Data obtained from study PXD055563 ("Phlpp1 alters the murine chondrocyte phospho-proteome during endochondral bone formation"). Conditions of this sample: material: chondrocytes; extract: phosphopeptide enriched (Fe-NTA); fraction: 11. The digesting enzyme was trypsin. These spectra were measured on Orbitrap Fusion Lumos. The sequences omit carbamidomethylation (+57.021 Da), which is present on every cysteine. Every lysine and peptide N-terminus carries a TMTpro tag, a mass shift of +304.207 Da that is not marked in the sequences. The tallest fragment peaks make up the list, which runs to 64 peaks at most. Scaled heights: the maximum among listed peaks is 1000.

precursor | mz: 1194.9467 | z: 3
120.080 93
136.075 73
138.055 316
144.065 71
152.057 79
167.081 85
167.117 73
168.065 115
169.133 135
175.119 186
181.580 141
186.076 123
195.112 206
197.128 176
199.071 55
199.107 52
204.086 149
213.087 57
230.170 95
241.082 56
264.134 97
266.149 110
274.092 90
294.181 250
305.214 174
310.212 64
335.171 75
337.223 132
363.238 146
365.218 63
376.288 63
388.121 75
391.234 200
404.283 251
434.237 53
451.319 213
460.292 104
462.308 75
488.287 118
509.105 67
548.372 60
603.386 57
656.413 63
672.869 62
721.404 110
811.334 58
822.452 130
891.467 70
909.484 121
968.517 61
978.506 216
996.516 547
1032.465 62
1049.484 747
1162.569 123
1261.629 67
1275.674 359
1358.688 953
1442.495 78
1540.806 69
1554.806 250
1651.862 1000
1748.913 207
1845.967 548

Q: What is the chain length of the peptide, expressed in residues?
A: The peptide is 32 residues long.

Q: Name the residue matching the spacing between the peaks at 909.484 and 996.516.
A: The distance between the peaks is 87.032, which fits the residue mass of serine (S), 87.032.

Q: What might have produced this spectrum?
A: VSTETSSPLS(ph)PPAVPPPPVPVLPGTSSSQTER - secure, 98%

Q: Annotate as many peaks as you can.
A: 167.12 int PP-CO, 169.13 int VP-CO, 175.12 y1, 195.11 int PP, 197.13 int VP, 266.15 int PPA, 294.18 int VPP, 305.21 cleaved tag, 310.21 int PVL, 365.22 int PPAV, 376.29 a1, 391.23 int VPPP, 404.28 b1, 488.29 int PPPPV, 603.39 int PPVPVL, 721.40 b4, 822.45 b5, 891.47 b6-H2O, 909.48 b6, 968.52 a7, 978.51 b7-H2O, 996.52 b7, 1032.47 y10-NH3, 1049.48 y10, 1162.57 y11, 1261.63 y12, 1275.67 b10-H3PO4, 1358.69 y13, 1540.81 b13-H3PO4, 1554.81 y15, 1651.86 y16, 1748.91 y17, 1845.97 y18